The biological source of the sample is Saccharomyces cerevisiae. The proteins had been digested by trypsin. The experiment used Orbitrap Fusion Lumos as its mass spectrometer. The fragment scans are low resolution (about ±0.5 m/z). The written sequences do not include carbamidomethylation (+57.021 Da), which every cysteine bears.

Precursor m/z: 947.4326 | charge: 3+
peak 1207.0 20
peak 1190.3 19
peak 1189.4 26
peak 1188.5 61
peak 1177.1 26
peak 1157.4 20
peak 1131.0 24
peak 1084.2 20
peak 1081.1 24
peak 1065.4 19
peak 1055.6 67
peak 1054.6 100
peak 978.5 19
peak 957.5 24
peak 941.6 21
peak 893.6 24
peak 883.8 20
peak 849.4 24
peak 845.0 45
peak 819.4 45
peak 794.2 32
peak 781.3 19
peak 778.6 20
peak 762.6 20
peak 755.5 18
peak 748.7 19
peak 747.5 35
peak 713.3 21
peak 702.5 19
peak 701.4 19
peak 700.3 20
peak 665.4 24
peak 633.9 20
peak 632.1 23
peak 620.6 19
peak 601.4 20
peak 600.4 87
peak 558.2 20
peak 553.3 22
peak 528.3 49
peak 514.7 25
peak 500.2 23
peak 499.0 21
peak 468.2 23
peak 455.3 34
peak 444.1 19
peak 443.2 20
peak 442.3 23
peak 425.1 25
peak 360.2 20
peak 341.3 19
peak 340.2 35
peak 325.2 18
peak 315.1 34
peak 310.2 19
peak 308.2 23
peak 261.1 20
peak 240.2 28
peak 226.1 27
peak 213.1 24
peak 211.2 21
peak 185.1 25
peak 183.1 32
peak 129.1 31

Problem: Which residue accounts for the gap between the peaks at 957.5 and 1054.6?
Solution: It works out to 97.1, which fits proline (P) (residue mass 97.1).

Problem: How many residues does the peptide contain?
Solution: The peptide has 26 residues.

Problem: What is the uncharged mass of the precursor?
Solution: 2839.276 Da. Working: subtract the proton mass 1.00728 from the m/z, then multiply by 3.

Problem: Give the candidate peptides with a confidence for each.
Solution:
* GRNDDGDDNNDPDDGTLPPLFPIENK: 99%

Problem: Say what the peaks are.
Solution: 1054.6 [y(9)], 600.4 [y(5)], 1055.6 [y(9) isotope], 1188.5 [b(11)], 747.5 [y(6)], 129.1 [y(1)-H2O], 1189.4 [b(11) isotope], 957.5 [y(8)], 308.2 [b(6)^2+], 601.4 [y(5) isotope], 558.2 [b(5)], 261.1 [y(2)], 778.6 [y(14)^2+], 748.7 [y(6) isotope], 310.2 [b(3)-H2O]

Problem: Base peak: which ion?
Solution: The signal at m/z 1054.6 is annotated y(9): the last 9 residues (PPLFPIENK), charge 1+.

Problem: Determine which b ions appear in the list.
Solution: b5, b6 and b11.

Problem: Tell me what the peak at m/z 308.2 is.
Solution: m/z: 308.2 | Ion: b(6)^2+ | Description: the first 6 residues (GRNDDG), charge 2+

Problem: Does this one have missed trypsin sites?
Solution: Number missed: 1, directly after R2.